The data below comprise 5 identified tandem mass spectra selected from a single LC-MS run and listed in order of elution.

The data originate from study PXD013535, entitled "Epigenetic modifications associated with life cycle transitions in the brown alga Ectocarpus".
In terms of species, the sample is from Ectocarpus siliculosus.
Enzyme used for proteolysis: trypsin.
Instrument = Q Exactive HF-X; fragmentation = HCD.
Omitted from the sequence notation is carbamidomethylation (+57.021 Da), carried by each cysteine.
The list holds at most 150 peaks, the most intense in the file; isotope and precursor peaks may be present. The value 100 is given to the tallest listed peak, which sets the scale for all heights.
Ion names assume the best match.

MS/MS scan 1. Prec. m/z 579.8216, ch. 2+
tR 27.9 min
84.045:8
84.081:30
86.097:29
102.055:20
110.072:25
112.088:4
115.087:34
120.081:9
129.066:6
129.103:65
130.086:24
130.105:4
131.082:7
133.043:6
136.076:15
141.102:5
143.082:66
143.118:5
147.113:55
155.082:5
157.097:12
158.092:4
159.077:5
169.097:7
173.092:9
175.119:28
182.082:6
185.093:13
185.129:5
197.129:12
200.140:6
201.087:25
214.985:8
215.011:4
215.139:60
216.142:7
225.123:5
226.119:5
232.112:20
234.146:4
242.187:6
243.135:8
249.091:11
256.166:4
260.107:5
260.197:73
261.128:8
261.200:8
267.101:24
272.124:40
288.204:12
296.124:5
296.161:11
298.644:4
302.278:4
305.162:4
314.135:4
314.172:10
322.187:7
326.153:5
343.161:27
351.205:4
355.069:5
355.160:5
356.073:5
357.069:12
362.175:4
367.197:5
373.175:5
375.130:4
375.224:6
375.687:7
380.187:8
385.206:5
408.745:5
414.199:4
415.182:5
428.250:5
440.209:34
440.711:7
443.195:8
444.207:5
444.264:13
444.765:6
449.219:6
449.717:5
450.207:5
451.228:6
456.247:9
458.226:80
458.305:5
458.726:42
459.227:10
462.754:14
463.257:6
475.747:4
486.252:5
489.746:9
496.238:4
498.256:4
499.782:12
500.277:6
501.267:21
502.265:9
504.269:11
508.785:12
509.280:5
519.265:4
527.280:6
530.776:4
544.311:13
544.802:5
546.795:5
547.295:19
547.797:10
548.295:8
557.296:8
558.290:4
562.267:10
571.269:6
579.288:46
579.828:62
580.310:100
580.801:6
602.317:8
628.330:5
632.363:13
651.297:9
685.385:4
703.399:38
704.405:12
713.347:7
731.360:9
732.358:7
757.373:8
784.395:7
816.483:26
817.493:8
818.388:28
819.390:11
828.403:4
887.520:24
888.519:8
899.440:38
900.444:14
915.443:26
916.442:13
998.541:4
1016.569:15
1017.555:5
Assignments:
- 147.113: y_1
- 260.197: y_2
- 375.224: y_3
- 504.269: y_4
- 632.363: y_5
- 703.399: y_6
- 816.483: y_7
- 408.745: y_7^2+
- 887.520: y_8
- 444.264: y_8^2+
- 1016.569: y_9
- 508.785: y_9^2+
- 143.082: b_2
- 272.124: b_3
- 343.161: b_4
- 456.247: b_5
- 527.280: b_6
- 899.440: b_9
- 129.103: y_1-18
- 130.086: y_1-17
- 242.187: y_2-18
- 486.252: y_4-18
- 685.385: y_6-18
- 499.782: y_9-18^2+
- 500.277: y_9-17^2+
- 498.256: b_10-17^2+
- 115.087: a_2
- 428.250: a_5
- 256.166: int. ALA
- 296.161: int. EAL-18
- 314.172: int. EAL
- 355.160: int. KED-18
- 373.175: int. KED
- 385.206: int. AEAL
- 444.207: int. AKED
- 84.045: immonium E-18
- 84.081: immonium K-17
- 86.097: immonium L/I
- 102.055: immonium E
- 130.105: y_1-18 13C
- 261.200: y_2 13C
- 444.765: y_8^2+ 13C
- 704.405: y_6 13C
- 817.493: y_7 13C
- 888.519: y_8 13C
- 900.444: b_9 13C
Best candidate: AAEALAKEDLK
How sure: 99%
Competing matches: -

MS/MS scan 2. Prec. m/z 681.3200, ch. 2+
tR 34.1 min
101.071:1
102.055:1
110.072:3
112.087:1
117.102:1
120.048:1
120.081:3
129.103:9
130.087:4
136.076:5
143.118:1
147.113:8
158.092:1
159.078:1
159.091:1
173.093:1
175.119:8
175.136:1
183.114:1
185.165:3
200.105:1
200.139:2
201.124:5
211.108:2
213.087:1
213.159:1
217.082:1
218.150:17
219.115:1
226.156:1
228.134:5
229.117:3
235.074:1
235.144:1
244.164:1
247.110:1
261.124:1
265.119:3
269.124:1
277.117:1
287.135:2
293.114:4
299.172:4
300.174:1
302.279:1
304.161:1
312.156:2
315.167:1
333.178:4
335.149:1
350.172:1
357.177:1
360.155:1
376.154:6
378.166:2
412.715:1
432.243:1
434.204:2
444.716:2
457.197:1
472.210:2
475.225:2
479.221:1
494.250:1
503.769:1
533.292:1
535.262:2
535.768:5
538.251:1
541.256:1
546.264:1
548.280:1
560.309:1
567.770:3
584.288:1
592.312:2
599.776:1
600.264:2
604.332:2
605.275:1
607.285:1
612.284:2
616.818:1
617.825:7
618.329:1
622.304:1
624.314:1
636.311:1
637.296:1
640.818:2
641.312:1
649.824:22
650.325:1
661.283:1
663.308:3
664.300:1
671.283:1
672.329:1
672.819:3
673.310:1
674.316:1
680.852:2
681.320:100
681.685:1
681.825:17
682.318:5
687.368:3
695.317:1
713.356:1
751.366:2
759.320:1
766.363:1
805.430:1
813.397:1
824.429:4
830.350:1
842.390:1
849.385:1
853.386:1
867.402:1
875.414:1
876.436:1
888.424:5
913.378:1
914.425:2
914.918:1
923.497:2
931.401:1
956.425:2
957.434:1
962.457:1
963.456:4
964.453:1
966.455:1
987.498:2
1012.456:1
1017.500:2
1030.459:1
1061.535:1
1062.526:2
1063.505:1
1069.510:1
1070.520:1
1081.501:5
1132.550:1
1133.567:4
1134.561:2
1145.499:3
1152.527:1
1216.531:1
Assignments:
- 175.119: y_1
- 335.149: y_2
- 472.210: y_3
- 600.264: y_4
- 713.356: y_5
- 357.177: y_5^2+
- 842.390: y_6
- 956.425: y_7
- 1069.510: y_8
- 535.262: y_8^2+
- 599.776: y_9^2+
- 293.114: b_2
- 158.092: y_1-17
- 265.119: a_2
- 681.320: parent^2+
- 101.071: immonium Q
- 102.055: immonium E
- 110.072: immonium H
- 112.087: immonium R-17
- 136.076: immonium Y
- 681.825: parent^2+ 13C
- 957.434: y_7 13C
- 1070.520: y_8 13C
Best candidate: YELNEIQHCR
How sure: 90%
Competing matches: -

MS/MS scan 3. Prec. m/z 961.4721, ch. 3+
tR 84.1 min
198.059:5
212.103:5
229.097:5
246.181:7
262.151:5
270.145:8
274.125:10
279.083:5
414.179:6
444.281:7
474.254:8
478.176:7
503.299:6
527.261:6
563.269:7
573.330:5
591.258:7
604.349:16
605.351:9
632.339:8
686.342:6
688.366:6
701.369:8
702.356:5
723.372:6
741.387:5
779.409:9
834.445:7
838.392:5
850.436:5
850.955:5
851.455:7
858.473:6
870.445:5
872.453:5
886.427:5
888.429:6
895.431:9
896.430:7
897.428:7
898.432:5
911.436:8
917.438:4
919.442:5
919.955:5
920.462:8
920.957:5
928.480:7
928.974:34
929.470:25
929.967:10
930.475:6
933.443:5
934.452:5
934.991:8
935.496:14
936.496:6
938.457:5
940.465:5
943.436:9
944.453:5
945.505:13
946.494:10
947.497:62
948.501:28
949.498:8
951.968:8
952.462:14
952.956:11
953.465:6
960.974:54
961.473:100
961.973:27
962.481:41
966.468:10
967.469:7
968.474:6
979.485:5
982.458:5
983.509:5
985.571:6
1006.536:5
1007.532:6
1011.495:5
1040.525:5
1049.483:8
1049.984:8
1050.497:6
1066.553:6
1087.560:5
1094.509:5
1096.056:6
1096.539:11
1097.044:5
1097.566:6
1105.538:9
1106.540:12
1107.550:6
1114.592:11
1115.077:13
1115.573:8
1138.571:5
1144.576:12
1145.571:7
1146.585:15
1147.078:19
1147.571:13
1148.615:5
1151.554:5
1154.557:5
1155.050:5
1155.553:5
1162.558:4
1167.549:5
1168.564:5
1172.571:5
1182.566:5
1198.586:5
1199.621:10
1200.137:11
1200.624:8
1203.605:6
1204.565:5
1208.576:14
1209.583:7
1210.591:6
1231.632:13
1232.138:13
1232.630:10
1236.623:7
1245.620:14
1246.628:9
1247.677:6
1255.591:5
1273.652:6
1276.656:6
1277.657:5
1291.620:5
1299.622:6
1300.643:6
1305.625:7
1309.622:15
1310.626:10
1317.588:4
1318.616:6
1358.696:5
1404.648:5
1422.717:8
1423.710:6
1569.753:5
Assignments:
- 262.151: y_2
- 503.299: y_4
- 632.339: y_5
- 779.409: y_6
- 850.436: y_7
- 947.497: y_8
- 474.254: y_8^2+
- 1094.509: y_9
- 1151.554: y_10
- 1208.576: y_11
- 1309.622: y_12
- 1422.717: y_13
- 1569.753: y_14
- 1096.056: y_20^2+
- 1146.585: y_21^2+
- 1231.632: y_23^2+
- 274.125: b_3
- 478.176: b_5
- 591.258: b_6
- 1144.576: y_11-64
- 1245.620: y_12-64
- 1291.620: y_12-18
- 952.462: y_17-18^2+
- 1087.560: y_20-17^2+
- 414.179: b_5-64
- 886.427: b_18-17^2+
- 563.269: a_6
- 961.473: parent^3+
- 948.501: y_8 13C
- 949.498: y_8 13C2
- 952.956: y_17-18^2+ 13C
- 953.465: y_17-18^2+ 13C2
- 1145.571: y_11-64 13C
- 1147.078: y_21^2+ 13C
- 1147.571: y_21^2+ 13C2
- 1209.583: y_11 13C
- 1210.591: y_11 13C2
- 1232.138: y_23^2+ 13C
- 1232.630: y_23^2+ 13C2
- 1246.628: y_12-64 13C
- 1310.626: y_12 13C
- 1423.710: y_13 13C
Best candidate: AAMM(ox)GITGLVTHNFLTGGM(ox)PAFEQISR
How sure: 90%
Competing matches: AAM(ox)MGITGLVTHNFLTGGM(ox)PAFEQISR, probability 5%
Too few site-determining ions to place the modification firmly.

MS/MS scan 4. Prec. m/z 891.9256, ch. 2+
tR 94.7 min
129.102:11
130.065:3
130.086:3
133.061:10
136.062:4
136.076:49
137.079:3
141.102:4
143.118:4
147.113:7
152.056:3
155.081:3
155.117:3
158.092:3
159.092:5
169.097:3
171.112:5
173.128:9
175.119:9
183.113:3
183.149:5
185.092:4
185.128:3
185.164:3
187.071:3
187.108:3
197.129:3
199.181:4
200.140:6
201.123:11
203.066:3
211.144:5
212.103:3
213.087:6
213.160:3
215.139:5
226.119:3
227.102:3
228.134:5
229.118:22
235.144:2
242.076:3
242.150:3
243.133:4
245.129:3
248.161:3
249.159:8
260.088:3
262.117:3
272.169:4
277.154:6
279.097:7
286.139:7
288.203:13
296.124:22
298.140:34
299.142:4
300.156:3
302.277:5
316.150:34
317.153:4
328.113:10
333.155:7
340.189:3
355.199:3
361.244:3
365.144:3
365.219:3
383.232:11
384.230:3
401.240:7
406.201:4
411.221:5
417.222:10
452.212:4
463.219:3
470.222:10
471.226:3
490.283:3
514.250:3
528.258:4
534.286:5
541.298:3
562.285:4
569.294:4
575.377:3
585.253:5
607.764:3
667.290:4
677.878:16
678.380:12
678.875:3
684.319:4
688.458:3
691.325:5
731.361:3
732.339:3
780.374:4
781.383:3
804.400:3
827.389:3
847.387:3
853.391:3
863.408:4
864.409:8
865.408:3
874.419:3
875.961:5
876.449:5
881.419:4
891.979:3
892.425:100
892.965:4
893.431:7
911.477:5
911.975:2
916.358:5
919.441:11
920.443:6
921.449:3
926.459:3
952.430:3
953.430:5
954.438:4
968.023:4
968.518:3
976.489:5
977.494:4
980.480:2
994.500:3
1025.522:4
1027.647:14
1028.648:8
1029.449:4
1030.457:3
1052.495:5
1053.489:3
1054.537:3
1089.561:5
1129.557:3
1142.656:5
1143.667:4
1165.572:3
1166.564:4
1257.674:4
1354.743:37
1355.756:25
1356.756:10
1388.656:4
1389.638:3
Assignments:
- 133.061: y_1
- 296.124: y_2
- 864.409: y_8
- 277.154: b_2
- 406.201: b_3
- 463.219: b_4
- 562.285: b_5
- 691.325: b_6
- 919.441: b_8
- 1388.656: b_13
- 279.097: y_2-17
- 847.387: y_8-17
- 249.159: a_2
- 242.076: int. GSD-18
- 260.088: int. GSD
- 286.139: int. EGV
- 300.156: int. LEG
- 355.199: int. PLGS
- 470.222: int. PLGSD
- 569.294: int. PLGSDV
- 136.076: immonium Y
- 137.079: immonium Y 13C
- 471.226: int. PLGSD 13C
- 865.408: y_8 13C
- 920.443: b_8 13C
- 921.449: b_8 13C2
Best candidate: YLEGVELDPLGSDVYN
How sure: 99%
Competing matches: -

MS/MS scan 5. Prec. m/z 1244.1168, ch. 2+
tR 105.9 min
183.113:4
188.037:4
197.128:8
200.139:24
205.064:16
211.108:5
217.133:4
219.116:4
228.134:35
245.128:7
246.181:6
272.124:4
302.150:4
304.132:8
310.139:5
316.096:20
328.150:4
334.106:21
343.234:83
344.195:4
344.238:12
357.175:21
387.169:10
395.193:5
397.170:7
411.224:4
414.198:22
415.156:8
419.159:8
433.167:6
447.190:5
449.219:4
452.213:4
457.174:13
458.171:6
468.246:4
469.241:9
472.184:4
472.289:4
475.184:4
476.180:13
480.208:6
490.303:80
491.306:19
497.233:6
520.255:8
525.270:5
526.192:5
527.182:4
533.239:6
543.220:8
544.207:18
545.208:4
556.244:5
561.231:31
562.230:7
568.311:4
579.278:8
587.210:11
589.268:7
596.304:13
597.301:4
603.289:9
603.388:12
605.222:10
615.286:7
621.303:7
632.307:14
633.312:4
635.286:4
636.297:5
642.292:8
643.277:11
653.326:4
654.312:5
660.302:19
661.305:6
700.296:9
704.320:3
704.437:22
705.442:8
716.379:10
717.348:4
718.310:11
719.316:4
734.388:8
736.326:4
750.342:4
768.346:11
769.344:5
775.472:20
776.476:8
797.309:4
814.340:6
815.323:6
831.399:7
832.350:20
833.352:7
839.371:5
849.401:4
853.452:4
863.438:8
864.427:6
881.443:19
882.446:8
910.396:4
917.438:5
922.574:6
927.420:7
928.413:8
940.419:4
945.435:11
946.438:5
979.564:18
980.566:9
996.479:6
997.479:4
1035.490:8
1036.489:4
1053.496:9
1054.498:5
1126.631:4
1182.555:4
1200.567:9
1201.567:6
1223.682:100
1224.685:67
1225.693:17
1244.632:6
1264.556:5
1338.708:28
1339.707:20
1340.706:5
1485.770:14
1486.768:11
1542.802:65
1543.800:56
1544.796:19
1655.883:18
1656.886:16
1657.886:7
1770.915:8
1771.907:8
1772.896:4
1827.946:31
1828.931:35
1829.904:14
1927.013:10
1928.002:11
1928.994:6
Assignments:
- 246.181: y_2
- 343.234: y_3
- 490.303: y_4
- 603.388: y_5
- 704.437: y_6
- 775.472: y_7
- 979.564: y_9
- 1126.631: y_10
- 1223.682: y_11
- 1338.708: y_12
- 1485.770: y_13
- 1542.802: y_14
- 1655.883: y_15
- 1770.915: y_16
- 1827.946: y_17
- 1927.013: y_18
- 228.134: b_2
- 357.175: b_3
- 414.198: b_4
- 561.231: b_5
- 660.302: b_6
- 832.350: b_8
- 945.435: b_9
- 1264.556: b_12
- 472.289: y_4-18
- 734.388: y_13-18^2+
- 211.108: b_2-17
- 397.170: b_4-17
- 497.233: b_5-64
- 543.220: b_5-18
- 544.207: b_5-17
- 596.304: b_6-64
- 642.292: b_6-18
- 643.277: b_6-17
- 653.326: b_7-64
- 700.296: b_7-17
- 814.340: b_8-18
- 815.323: b_8-17
- 927.420: b_9-18
- 928.413: b_9-17
- 200.139: a_2
- 533.239: a_5
- 632.307: a_6
- 917.438: a_9
- 197.128: int. PV
- 205.064: int. GM(ox)
- 217.133: int. PF-28
- 245.128: int. PF
- 272.124: int. VGD
- 302.150: int. PFG
- 304.132: int. GM(ox)V
- 316.096: int. EGM(ox)-18
- 334.106: int. EGM(ox)
- 344.195: int. FPV
- 419.159: int. M(ox)VGD
- 447.190: int. LEGM(ox)
- 449.219: int. PFGF
- 520.255: int. PFGFA
- 621.303: int. PFGFAT
- 344.238: y_3 13C
- 491.306: y_4 13C
- 545.208: b_5-17 13C
- 562.230: b_5 13C
- 633.312: a_6 13C
- 661.305: b_6 13C
- 705.442: y_6 13C
- 776.476: y_7 13C
- 833.352: b_8 13C
- 946.438: b_9 13C
- 980.566: y_9 13C
- 1224.685: y_11 13C
- 1225.693: y_11 13C2
- 1339.707: y_12 13C
- 1340.706: y_12 13C2
- 1486.768: y_13 13C
- 1543.800: y_14 13C
- 1544.796: y_14 13C2
- 1656.886: y_15 13C
- 1657.886: y_15 13C2
- 1771.907: y_16 13C
- 1772.896: y_16 13C2
- 1928.002: y_18 13C
- 1928.994: y_18 13C2
Best candidate: NLEGM(ox)VGDIGFDPFGFATIFPVK
How sure: 99%
Competing matches: -